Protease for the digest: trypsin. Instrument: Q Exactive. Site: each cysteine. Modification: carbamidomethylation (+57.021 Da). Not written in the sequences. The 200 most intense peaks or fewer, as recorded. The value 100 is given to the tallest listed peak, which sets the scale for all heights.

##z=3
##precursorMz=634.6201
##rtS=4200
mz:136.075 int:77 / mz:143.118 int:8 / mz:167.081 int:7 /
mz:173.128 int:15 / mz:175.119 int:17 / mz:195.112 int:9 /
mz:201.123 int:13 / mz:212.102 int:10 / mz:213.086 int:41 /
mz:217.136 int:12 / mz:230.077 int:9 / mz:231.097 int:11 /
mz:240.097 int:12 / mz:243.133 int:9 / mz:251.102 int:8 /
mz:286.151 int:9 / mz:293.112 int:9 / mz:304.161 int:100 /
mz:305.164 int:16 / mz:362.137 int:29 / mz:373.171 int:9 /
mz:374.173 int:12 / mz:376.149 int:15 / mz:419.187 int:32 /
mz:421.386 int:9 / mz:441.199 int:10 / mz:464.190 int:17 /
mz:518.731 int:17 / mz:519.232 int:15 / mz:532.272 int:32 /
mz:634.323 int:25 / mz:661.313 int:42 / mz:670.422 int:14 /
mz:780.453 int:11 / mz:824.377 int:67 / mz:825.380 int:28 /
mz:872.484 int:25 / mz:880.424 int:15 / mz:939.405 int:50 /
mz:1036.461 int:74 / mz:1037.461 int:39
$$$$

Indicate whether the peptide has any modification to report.
No modification to report.

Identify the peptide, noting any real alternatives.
{"VTEMLEYPDYELDER": 0.99}

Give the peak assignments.
175.119 = y1 | 304.161 = y2 | 419.187 = y3 | 532.272 = y4 | 661.313 = y5 | 824.377 = y6 | 939.405 = y7 | 1036.461 = y8 | 518.731 = y8++ | 201.123 = b2 | 286.151 = y2-H2O | 173.128 = a2 | 213.086 = internal-PD | 231.097 = internal-TE | 243.133 = internal-LE | 293.112 = internal-EY | 362.137 = internal-TEM | 374.173 = internal-EML | 376.149 = internal-YPD | 136.075 = Imm-Y | 305.164 = y2 isotope | 519.232 = y8++ isotope | 825.380 = y6 isotope | 1037.461 = y8 isotope

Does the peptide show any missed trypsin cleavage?
No missed cleavages.